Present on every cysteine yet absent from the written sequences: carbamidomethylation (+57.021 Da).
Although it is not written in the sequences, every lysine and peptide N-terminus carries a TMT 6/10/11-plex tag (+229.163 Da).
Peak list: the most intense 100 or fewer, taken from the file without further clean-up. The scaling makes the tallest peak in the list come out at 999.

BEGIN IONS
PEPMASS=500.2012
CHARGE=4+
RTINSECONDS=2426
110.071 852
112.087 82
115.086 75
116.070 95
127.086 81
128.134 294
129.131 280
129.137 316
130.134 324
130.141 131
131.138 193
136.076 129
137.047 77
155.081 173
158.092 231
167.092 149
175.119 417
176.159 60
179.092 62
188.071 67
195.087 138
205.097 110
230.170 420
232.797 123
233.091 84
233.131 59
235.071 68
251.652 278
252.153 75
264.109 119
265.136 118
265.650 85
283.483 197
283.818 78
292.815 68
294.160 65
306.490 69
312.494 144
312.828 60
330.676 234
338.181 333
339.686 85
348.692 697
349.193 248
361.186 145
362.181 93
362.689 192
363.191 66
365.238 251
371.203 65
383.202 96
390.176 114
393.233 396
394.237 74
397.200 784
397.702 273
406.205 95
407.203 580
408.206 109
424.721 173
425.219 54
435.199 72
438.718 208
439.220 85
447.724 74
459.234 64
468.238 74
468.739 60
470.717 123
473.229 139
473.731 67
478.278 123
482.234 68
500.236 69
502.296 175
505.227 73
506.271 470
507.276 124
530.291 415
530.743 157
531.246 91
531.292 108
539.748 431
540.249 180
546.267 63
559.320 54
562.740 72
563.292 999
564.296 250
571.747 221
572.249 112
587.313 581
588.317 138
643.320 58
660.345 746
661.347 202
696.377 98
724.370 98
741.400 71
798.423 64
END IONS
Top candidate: YHGHS(ph)M(ox)SDPGVS(ph)YR
Confidence in the match: 0.95
Alternatives: YHGHSM(ox)S(ph)DPGVS(ph)YR (prob. 0.05)
Positional isomers that this scan does not fully resolve.
Modified residues: phosphorylation on S5, oxidation on M6 and phosphorylation on S12; Theoretical neutral mass: 1996.7743 Da; Error: +0.7 ppm; Observed mass: 1996.776 Da; Residues the ladder does not order: S5-S12
Peak assignments (top candidate): y5-H3PO4 = 563.292, imm(H) = 110.071, b5-H3PO4++ = 397.200, y6-H3PO4 = 660.345, b3 = 587.313, y3-H3PO4 = 407.203, y4-H3PO4 = 506.271, tag ion = 230.170, y1 = 175.119, b2 = 530.291, b1 = 393.233, y2 = 338.181, reporter = 130.134, reporter = 129.137, reporter = 128.134, reporter = 129.131, b5-H3PO4++ isotope = 397.702, a1 = 365.238, y5-H3PO4 isotope = 564.296, y6-H3PO4++ = 330.676, y1-NH3 = 158.092, b8-H3PO4++ = 571.747, y6-H3PO4 isotope = 661.347, reporter = 131.138, b4++ = 362.689, a2 = 502.296, internal PG = 155.081, internal HG-CO = 167.092, b3 isotope = 588.317, internal HG = 195.087, reporter = 130.141, imm(Y) = 136.076, y4-H3PO4 isotope = 507.276, b6-H3PO4++ = 470.717, b8-H3PO4++ isotope = 572.249, y3-H3PO4 isotope = 408.206, b2 isotope = 531.292, a4 = 696.377, b4 = 724.370, b2++ = 265.650, imm(R-NH3) = 112.087, internal PG-CO = 127.086, b1 isotope = 394.237, y9-H3PO4++ = 505.227, b4++ isotope = 363.191, b3++ = 294.160, a3 = 559.320

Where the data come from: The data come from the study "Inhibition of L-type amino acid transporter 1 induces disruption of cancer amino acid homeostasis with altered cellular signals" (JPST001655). The sample analysed here came from Homo sapiens. The sample: material: biliary tract cancer cells; strain: KKU-100; time: 30 min; extract: Fe(III)-IMAC phosphopeptide enrichment. The sample was digested using trypsin. The mass spectrometer was Q Exactive.